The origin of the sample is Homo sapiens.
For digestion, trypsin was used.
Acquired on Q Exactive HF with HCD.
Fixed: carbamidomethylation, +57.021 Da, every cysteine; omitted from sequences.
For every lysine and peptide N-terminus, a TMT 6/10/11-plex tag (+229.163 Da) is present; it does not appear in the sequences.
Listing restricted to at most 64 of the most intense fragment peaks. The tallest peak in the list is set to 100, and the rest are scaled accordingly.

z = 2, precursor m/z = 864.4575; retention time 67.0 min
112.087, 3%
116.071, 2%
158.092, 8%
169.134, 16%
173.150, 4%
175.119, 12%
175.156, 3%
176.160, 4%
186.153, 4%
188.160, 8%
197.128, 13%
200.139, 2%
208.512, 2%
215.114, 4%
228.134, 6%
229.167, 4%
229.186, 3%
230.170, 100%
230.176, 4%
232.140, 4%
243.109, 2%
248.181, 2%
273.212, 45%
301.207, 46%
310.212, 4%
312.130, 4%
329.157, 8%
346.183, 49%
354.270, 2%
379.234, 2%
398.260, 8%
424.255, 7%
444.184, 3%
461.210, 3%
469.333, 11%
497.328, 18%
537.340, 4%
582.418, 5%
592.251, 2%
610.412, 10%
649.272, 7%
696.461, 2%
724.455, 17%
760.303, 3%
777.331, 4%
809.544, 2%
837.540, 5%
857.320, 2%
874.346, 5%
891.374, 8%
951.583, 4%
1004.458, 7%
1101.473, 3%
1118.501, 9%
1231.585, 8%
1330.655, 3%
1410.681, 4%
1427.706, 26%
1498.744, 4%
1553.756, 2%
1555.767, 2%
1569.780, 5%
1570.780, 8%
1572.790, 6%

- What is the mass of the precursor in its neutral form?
  The calculation (m/z − 1.00728) × 2 returns 1726.900 Da.

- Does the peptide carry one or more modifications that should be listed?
  Modifications to report: none.

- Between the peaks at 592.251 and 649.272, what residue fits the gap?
  A difference of 57.021 is observed; it matches glycine (G), residue mass 57.021.

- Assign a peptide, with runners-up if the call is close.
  {"APVLNLNQGMDNGR": "99%"}

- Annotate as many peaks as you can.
  112.087  immonium R-NH3
158.092  y1-NH3
169.134  internal-PV-CO
175.119  y1
197.128  internal-PV
200.139  internal-LN-CO
215.114  y2-NH3
228.134  internal-LN
230.170  cleaved tag
232.140  y2
243.109  internal-NQ
273.212  a1
301.207  b1
310.212  internal-PVL
329.157  y3-NH3
346.183  y3
398.260  b2
424.255  internal-PVLN
444.184  y4-NH3
461.210  y4
469.333  a3
497.328  b3
537.340  internal-PVLNL
582.418  a4
592.251  y5
610.412  b4
649.272  y6
696.461  a5
724.455  b5
760.303  y7-NH3
777.331  y7
809.544  a6
837.540  b6
874.346  y8-NH3
891.374  y8
951.583  b7
1004.458  y9
1101.473  y10-NH3
1118.501  y10
1231.585  y11
1330.655  y12
1410.681  y13-NH3
1427.706  y13

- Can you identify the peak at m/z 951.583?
  Ion: b7. m/z: 951.583. Corresponds to the first 7 residues (APVLNLN), charge 1+.

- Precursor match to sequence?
  Against the calculated m/z of 864.4566, the error is +1.0 ppm.

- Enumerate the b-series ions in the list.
  b1, b2, b3, b4, b5, b6 and b7.

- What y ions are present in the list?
  y1, y2, y3, y4, y5, y6, y7, y8, y9, y10, y11, y12 and y13.